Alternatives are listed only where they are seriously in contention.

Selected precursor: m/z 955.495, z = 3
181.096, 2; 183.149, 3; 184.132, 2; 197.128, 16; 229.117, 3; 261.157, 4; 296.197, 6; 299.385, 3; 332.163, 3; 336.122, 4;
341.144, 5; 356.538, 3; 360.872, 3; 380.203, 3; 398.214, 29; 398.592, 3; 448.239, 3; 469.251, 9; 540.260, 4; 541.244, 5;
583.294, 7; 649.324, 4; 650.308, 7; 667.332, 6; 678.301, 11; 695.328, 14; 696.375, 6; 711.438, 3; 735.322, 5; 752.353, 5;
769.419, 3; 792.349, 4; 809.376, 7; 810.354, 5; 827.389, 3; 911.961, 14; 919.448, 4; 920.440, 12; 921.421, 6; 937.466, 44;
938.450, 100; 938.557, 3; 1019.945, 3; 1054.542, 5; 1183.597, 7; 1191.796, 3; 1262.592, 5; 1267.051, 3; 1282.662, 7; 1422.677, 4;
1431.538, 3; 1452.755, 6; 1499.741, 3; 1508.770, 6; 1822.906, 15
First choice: STM[+15.9949]IAAGVPVVPGSEGLVEDVAHAIETAK - strong, 90%
PTMs: oxidation on M3 | Elemental formula: C124H206N32O43S | Share of listed intensity explained: 16% | Backbone bonds with an ion: 8 of 28 | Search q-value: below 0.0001 | From protein: Biotin carboxylase (accC, Q8KG13) | Protein positions: 121-149 | Organism: Chlorobaculum tepidum | Order not fixed by the main ion series: S1-M3, I4-V11, P12-E15, G16-L17, D20-A22, H23-I25, E26-K29
Fragment ions:
y4	448.239
y7	769.419
y10	1054.542
y11	1183.597
y12	1282.662
y14	1452.755
y18	1822.906
y18 2+	911.961
b3	336.122
y11-H2O 2+	583.294

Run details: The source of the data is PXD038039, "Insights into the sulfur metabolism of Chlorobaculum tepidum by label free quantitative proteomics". The sample was taken from Chlorobaculum tepidum TLS. The sample: material: whole cell lysate; time: 40 hours post incubation. Enzyme used for proteolysis: trypsin. Fragmentation type: HCD.